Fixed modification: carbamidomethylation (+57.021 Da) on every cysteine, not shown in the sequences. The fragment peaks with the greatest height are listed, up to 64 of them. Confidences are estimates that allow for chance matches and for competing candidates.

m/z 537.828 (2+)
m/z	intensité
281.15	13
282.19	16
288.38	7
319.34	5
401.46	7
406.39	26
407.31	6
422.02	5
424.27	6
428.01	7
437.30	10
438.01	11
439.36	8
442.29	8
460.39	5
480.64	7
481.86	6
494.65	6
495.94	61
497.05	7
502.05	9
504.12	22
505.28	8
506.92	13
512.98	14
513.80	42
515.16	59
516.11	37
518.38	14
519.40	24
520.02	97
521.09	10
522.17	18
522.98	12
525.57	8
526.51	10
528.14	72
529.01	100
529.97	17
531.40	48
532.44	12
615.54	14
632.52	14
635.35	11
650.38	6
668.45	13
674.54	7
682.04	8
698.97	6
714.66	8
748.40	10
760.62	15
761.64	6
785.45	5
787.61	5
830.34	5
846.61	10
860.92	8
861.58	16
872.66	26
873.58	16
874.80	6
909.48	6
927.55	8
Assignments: 319.34 y3 | 406.39 y4 | 407.31 y4 iso1 | 424.27 b4-H2O | 437.30 y8 2+ | 442.29 b4 | 519.40 y5 | 528.14 parent-H2O 2+ | 615.54 y6-NH3 | 632.52 y6 | 650.38 b6-H2O | 668.45 b6 | 760.62 y7 | 761.64 y7 iso1 | 909.48 b9-H2O | 927.55 b9
Proposed peptide: ISIQLISATK isolated at M+1 (80%) or something unlisted (20%)
Measured neutral mass: 1073.641 Da (M+1 peak)

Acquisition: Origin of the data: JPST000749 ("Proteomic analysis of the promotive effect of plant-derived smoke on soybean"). Sample conditions: organism: Glycine max (soybean). Digestion protease: trypsin. The data come from LTQ Orbitrap. The fragment scans are low resolution (about ±0.5 m/z).